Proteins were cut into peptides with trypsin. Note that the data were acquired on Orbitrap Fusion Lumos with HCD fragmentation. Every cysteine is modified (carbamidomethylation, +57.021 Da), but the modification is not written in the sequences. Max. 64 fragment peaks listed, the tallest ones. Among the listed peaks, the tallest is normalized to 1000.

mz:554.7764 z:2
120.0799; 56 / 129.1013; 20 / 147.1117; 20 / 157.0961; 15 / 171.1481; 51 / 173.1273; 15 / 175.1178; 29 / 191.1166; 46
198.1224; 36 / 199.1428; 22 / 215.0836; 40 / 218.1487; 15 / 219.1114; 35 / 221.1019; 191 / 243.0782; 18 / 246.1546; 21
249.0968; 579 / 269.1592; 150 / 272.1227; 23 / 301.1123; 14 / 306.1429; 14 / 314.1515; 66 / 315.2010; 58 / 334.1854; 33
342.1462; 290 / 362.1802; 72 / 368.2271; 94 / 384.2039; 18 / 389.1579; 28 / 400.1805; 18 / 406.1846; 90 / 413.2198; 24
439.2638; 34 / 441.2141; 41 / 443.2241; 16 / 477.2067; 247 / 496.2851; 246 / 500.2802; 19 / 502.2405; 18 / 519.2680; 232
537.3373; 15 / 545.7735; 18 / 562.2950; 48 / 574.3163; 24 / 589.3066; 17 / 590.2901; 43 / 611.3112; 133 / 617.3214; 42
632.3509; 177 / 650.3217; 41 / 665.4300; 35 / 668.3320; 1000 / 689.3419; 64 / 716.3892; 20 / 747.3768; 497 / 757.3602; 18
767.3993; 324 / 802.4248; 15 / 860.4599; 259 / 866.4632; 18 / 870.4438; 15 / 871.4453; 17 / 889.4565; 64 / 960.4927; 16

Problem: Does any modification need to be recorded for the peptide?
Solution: Yes: cyclisation to pyroglutamate on the N-terminus.

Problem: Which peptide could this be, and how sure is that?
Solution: (pyro)-QHIDILCAR
Confidence in the match: almost certain

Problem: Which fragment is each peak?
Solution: y1 (175.12), y2 (246.15), y3 (406.18), y4 (519.27), y5 (632.35), y6 (747.38), y7 (860.46), b2 (249.10), b3 (362.18), b4 (477.21), b5 (590.29), y3-NH3 (389.16), y4-NH3 (502.24), a2 (221.10), a3 (334.19), a5 (562.30), precursor-H2O++ (545.77)

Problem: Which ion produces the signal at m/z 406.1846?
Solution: mz=406.1846; ion=y3; description=the last 3 residues (CAR), charge 1+

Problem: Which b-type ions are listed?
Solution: b2, b3, b4 and b5.